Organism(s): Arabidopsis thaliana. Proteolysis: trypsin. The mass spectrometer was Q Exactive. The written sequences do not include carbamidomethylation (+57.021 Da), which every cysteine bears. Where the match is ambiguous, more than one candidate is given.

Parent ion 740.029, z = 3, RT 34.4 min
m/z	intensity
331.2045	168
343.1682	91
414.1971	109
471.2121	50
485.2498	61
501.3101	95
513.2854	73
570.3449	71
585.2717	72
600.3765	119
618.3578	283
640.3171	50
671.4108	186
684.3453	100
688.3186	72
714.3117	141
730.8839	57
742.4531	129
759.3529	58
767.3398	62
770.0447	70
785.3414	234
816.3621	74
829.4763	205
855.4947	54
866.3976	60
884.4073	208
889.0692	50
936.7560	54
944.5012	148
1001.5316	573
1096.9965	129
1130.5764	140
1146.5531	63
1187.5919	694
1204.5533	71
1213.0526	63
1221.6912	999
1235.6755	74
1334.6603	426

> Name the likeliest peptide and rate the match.
AEAAAAGDGAVFGEGDSAAVVASPK
How sure: 99%

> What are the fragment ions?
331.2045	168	n/a
343.1682	91	n/a
414.1971	109	b5
471.2121	50	n/a
485.2498	61	n/a
501.3101	95	y5
513.2854	73	n/a
570.3449	71	n/a
585.2717	72	n/a
600.3765	119	y6
618.3578	283	n/a
640.3171	50	n/a
671.4108	186	y7
684.3453	100	n/a
688.3186	72	n/a
714.3117	141	b9
730.8839	57	n/a
742.4531	129	y8
759.3529	58	n/a
767.3398	62	b10-18
770.0447	70	n/a
785.3414	234	b10
816.3621	74	n/a
829.4763	205	y9
855.4947	54	n/a
866.3976	60	b11-18
884.4073	208	b11
889.0692	50	n/a
936.7560	54	n/a
944.5012	148	y10
1001.5316	573	y11
1096.9965	129	n/a
1130.5764	140	y12
1146.5531	63	n/a
1187.5919	694	y13
1204.5533	71	n/a
1213.0526	63	n/a
1221.6912	999	n/a
1235.6755	74	n/a
1334.6603	426	y14

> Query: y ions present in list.
y5, y6, y7, y8, y9, y10, y11, y12, y13 and y14.